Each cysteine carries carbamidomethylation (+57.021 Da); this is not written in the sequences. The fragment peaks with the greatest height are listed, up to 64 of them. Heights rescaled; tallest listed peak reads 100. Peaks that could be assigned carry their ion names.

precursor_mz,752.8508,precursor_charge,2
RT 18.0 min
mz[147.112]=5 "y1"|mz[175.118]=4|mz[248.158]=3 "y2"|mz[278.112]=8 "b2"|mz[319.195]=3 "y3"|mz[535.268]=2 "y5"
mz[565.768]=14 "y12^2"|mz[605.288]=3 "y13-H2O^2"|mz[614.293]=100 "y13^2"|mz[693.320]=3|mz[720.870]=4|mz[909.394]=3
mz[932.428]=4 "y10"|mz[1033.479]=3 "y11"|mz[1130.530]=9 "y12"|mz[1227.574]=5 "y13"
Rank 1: YNPPTGGPADTDATK (prob. 0.99)
Modifications: none
Chemical formula: C64H97N17O25
Monoisotopic mass: 1503.6842 Da
Mass error: +1.9 ppm
Share of listed intensity explained: 91%
Backbone bonds with an ion: 8 of 14
Measured neutral mass: 1503.687 Da

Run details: The protease here was trypsin. The mass spectrometer used for acquisition was Q Exactive HF.